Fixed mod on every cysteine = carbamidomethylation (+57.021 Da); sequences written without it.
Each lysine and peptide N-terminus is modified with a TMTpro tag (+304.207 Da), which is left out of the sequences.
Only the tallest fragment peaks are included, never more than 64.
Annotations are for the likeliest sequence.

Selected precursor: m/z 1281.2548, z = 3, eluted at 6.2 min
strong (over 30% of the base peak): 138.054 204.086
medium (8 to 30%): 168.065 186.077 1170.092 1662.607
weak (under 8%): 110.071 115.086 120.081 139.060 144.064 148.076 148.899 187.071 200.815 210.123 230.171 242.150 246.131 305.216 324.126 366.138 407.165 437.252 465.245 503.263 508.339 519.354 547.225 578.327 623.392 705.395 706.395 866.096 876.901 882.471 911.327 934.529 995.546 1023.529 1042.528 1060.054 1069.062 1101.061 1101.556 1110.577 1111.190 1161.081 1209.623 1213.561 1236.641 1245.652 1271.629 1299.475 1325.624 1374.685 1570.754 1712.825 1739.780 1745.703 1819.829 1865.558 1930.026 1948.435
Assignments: 508.339: y_2 +GK | 882.471: y_5 +MEN | 995.546: y_6 +L | 1245.652: y_8 +YS | 465.245: b_1 +C | 578.327: b_2 +I | 706.395: b_3 +Q | 1236.641: b_8-H2O | 437.252: a_1 | 138.054: HexNAc fragment oxonium | 144.064: HexNAc fragment oxonium | 168.065: HexNAc-2H2O oxonium | 186.077: HexNAc-H2O oxonium | 204.086: HexNAc oxonium | 366.138: HexHexNAc oxonium | 1170.092: Y1++ | 1271.629: Y2++ | 242.150: int IQ | 305.216: whole tag
Candidate: CIQAN(HexNAc6Hex3)YSLMENGK picked at isotope +1
Reliability: probable
Formula: C145[13C]14H260N26[15N]4O73S2 | Monoisotopic mass: 3839.7348 Da | Backbone bonds with an ion: 7 of 12 | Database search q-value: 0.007 | Source protein: Apolipoprotein D (APOD, P05090) | Residues: 61-73 | Organism: Homo sapiens | Measured neutral mass: 3840.743 Da (M+1 peak) | Stretches of unproven order: A4-N5, Y6-S7, M9-N11, G12-K13

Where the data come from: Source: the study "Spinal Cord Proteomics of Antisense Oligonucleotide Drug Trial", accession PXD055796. Taxonomy: Homo sapiens. The sample: run type: fraction series; material: spinal cord tissue; extract: high-pH reversed-phase peptide fraction; fraction: 86. Digestion: trypsin. Spectra were acquired by HCD fragmentation; the instrument was Orbitrap Astral.